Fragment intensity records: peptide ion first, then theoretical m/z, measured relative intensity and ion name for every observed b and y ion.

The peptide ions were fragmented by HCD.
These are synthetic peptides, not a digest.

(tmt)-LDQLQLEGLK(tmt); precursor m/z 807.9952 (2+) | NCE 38
(343.254 360) <b1>
(376.276 659) <y1>
(458.281 999) <b2>
(489.360 120) <y2>
(546.381 529) <y3>
(586.340 390) <b3>
(675.424 230) <y4>
(699.424 240) <b4>
(788.508 210) <y5>
(827.482 320) <b5>
(916.567 120) <y6>
(940.567 140) <b6>
(1029.651 90) <y7>
(1069.609 160) <b7>
(1126.631 90) <b8>
(1157.709 110) <y8>
(1239.715 60) <b9>
(1272.736 80) <y9>

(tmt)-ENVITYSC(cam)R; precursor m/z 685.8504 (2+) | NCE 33
(175.119 859) <y1>
(335.150 130) <y2>
(359.213 699) <b1>
(422.182 130) <y3>
(473.256 599) <b2>
(572.324 999) <b3>
(585.245 140) <y4>
(685.408 889) <b4>
(786.456 579) <b5>
(799.377 350) <y6>
(898.445 160) <y7>
(949.519 190) <b6>
(1012.488 460) <y8>
(1036.551 200) <b7>

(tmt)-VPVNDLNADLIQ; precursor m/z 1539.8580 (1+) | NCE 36
(147.076 20) <y1>
(329.239 999) <b1>
(426.291 100) <b2>
(525.360 150) <b3>
(639.403 80) <b4>
(754.430 689) <b5>
(867.514 120) <b6>
(981.557 230) <b7>
(1052.594 50) <b8>
(1167.621 460) <b9>
(1280.705 80) <b10>

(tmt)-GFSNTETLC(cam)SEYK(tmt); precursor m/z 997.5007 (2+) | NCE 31
(287.192 310) <b1>
(376.276 999) <y1>
(434.260 390) <b2>
(521.292 260) <b3>
(539.339 769) <y2>
(635.335 390) <b4>
(668.382 220) <y3>
(736.383 310) <b5>
(755.414 559) <y4>
(865.425 689) <b6>
(915.444 629) <y5>
(966.473 579) <b7>
(1028.528 420) <y6>
(1079.557 410) <b8>
(1129.576 500) <y7>
(1239.588 310) <b9>
(1258.619 310) <y8>
(1326.620 150) <b10>
(1359.666 220) <y9>
(1455.662 350) <b11>
(1473.709 140) <y10>
(1560.741 210) <y11>
(1618.726 250) <b12>
(1707.810 60) <y12>